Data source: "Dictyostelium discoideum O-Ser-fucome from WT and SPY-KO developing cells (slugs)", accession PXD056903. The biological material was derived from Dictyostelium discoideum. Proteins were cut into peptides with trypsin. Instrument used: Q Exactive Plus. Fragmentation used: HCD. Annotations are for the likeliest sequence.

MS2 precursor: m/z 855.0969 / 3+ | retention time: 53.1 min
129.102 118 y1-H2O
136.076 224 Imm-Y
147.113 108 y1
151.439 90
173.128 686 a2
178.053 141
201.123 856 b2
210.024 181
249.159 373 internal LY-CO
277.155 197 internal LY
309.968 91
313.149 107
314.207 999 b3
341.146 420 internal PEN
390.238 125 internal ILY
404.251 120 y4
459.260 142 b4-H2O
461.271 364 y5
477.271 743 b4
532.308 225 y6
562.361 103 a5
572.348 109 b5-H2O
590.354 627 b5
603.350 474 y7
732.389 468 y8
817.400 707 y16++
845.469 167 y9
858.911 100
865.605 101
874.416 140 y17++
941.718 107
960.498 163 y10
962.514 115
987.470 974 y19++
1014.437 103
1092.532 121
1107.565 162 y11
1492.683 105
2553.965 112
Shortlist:
1. SILYIPENPPSNMFDLEAAGSGLK	firm, 99%
Modified residues: none; Calculated mass: 2562.2676 Da; Precursor mass error: +0.5 ppm; Bond coverage: 15 of 23; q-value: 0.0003; Source protein: Endoplasmin homolog (grp94, Q9NKX1); Protein's organism: Dictyostelium discoideum